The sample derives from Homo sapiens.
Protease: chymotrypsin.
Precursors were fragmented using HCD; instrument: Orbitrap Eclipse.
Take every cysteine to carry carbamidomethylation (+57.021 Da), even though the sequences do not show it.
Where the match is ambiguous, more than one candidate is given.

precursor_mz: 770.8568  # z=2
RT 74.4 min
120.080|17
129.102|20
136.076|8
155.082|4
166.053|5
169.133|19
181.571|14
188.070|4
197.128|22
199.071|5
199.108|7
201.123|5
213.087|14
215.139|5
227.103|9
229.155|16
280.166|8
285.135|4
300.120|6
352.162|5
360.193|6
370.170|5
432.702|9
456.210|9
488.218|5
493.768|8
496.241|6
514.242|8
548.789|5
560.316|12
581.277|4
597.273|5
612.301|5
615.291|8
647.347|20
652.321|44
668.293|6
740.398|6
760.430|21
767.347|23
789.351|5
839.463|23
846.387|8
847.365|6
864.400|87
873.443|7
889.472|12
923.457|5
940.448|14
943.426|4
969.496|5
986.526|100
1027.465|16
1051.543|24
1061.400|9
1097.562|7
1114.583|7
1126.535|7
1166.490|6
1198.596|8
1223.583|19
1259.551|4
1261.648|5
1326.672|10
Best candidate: ESTPVYPN(deam)AGRYW
Match confidence: 0.99
Chemical formula: C71H97N17O22 | Monoisotopic mass: 1539.6994 Da | Mass error: -0.2 ppm | Matched intensity: 31% | Backbone bonds with an ion: 7 of 12 | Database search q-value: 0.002 | Source protein: Acetyl-coenzyme A synthetase 2-like, mitochondrial (ACSS1, Q9NUB1) | Organism: Homo sapiens | Neutral mass: 1539.699 Da
Ions assigned: 136.076 = Imm-Y, 199.071 = b2-H2O, 300.120 = b3-H2O, 360.193 = int. PVY, 432.702 = y7^2, 496.241 = b5-H2O, 581.277 = y4, 612.301 = y10^2, 652.321 = y5, 767.347 = y6, 847.365 = y7-NH3, 864.400 = y7, 1027.465 = y8, 1126.535 = y9, 1223.583 = y10